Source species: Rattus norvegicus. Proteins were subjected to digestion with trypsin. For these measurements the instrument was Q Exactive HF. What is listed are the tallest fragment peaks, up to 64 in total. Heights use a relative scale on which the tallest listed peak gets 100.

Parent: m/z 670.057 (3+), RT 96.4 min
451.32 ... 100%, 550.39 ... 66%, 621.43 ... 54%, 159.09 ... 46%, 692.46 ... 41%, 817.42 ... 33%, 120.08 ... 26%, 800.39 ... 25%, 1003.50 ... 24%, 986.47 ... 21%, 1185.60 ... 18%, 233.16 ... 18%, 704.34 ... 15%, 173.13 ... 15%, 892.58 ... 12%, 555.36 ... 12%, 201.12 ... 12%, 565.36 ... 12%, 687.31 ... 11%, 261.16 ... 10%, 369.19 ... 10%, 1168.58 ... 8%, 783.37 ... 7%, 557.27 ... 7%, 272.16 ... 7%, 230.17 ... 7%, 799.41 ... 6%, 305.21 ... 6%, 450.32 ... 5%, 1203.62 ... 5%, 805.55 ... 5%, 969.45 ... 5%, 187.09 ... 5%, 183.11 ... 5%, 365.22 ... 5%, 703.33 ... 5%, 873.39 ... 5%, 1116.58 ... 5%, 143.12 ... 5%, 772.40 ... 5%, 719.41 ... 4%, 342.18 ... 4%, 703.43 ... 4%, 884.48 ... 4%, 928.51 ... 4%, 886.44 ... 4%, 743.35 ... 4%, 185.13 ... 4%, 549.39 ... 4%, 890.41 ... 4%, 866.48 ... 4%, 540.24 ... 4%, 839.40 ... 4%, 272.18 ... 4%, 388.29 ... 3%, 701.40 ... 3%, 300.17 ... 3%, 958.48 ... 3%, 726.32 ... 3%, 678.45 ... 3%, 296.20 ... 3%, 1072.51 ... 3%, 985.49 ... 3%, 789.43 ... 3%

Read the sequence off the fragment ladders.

The precursor ion (m/z 670.057, charge 3+) has a neutral mass of 2007.149 Da.

The y ions, taken from the C-terminus, build up from water plus a proton (19.018):
y1 451.32: +432.30 = K(+304.21)
y2 550.39: +99.07 = V
y3 621.43: +71.04 = A
y4 692.46: +71.03 = A
y5 805.55: +113.09 = L/I
y6 892.58: +87.03 = S
The whole peptide (MH+) lies 1115.58 above the last y ion, matching a stretch that the mass alone does not identify

b series (read from the N-terminus; start 1.007, a proton):
b2 261.16: +260.15 = a gap that could be F + L/I
b 704.34: +443.18 = a stretch that the mass alone does not identify
b 817.42: +113.08 = L/I
b 1003.50: +186.08 = W
b 1116.58: +113.08 = L/I
b 1203.62: +87.04 = S

Partial sequence: [gap 260.15][gap 443.18]LWLSLAAVK(+304.21). Mass does not tell L from I, so L stands for either.

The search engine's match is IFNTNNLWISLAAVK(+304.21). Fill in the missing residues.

IF weighs 260.152, for the gap of 260.15.
NTNN weighs 443.176, for the gap of 443.18.
Its calculated mass is 2007.148 Da, and the precursor gives 2007.149.

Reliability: 99%
Fragment assignments:
m/z 120.08: imm(F)
m/z 159.09: imm(W)
m/z 173.13: int. IS-CO
m/z 183.11: int. IS-H2O
m/z 185.13: int. LA
m/z 201.12: int. IS
m/z 233.16: a2
m/z 261.16: b2
m/z 272.16: int. SLA
m/z 272.18: int. LW-CO
m/z 300.17: int. LW
m/z 305.21: cleaved tag
m/z 342.18: int. NNL
m/z 451.32: y1
m/z 550.39: y2
m/z 621.43: y3
m/z 687.31: b6-NH3
m/z 692.46: y4
m/z 704.34: b6
m/z 789.43: a7
m/z 799.41: b7-H2O
m/z 800.39: b7-NH3
m/z 805.55: y5
m/z 817.42: b7
m/z 892.58: y6
m/z 985.49: b8-H2O
m/z 986.47: b8-NH3
m/z 1003.50: b8
m/z 1116.58: b9
m/z 1185.60: b10-H2O
m/z 1203.62: b10